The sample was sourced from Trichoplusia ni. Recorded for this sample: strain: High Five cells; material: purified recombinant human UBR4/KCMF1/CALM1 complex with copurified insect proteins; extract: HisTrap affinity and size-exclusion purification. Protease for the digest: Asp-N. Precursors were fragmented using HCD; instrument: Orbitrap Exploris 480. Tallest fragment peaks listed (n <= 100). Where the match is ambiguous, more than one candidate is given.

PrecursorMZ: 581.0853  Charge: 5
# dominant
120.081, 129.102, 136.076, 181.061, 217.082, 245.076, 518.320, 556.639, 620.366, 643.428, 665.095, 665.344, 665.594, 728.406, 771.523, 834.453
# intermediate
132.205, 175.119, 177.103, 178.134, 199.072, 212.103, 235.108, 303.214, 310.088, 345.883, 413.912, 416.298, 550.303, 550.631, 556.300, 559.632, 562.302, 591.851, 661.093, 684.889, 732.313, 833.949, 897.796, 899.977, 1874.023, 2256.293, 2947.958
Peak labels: 120.081 Imm-F; 136.076 Imm-Y; 175.119 y1; 212.103 internal PN; 217.082 a2; 245.076 b2; 303.214 y2; 345.883 y8+++; 413.912 y10+++; 416.298 y3; 518.320 y8++; 556.300 y14+++; 556.639 y14+++ iso1; 591.851 y9++; 620.366 y10++; 643.428 y5; 684.889 y11++; 728.406 y12++; 771.523 y6; 833.949 y14++
Interpretation: DEMDDKELKMPNSEGFTYKNLLKR, near certain
Chemical formula: C125H201N33O42S2
Precursor mass error: -5.1 ppm
Bonds covered: 12 of 23
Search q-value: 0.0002
From protein: Reticulocalbin-3 (LOC113508566, A0A7E5X2Q6)
Protein's organism: Trichoplusia ni
Order not fixed by the main ion series: D1-E2, M3-M10, P11-N12, T17-Y18, N20-L21